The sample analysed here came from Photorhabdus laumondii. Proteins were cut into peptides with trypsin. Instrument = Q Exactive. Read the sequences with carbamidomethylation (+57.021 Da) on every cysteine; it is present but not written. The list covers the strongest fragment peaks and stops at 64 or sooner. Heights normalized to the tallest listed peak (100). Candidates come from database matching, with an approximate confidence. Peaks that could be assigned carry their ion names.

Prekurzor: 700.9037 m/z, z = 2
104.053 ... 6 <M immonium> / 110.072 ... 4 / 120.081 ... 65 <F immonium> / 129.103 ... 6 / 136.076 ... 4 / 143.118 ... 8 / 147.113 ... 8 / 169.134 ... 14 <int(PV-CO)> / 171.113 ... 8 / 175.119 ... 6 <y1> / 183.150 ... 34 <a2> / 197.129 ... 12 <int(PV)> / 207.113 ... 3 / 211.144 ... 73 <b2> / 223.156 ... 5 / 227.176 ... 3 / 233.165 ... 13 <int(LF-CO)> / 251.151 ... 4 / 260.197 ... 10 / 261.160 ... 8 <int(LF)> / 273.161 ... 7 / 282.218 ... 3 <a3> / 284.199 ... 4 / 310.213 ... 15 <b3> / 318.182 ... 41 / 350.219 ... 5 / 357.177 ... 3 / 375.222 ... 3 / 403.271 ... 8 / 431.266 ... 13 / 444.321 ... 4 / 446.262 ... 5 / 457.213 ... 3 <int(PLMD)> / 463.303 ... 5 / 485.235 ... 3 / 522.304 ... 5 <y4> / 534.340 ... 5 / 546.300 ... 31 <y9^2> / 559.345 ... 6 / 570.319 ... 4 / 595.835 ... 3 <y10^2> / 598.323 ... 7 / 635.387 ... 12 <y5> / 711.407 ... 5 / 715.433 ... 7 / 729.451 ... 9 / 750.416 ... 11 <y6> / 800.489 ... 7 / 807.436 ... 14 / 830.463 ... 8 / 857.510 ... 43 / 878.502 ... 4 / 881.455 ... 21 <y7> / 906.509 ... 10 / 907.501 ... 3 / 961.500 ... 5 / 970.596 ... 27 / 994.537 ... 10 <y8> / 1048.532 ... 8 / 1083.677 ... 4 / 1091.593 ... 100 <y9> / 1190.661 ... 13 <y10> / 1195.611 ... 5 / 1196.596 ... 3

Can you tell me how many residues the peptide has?
A total of 12 residues.

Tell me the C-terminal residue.
That is arginine (R).

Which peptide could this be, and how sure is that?
LPVPLMDLSLFR, 99%
Likely also present: GIFILGAGVEAILK [z=2] - 147.113 y1 | 171.113 b2 | 260.197 y2 | 318.182 b3 | 431.266 b4 | 444.321 y4 | 729.451 y7 | 800.489 y8 | 857.510 y9 | 970.596 y10 | 1083.677 y11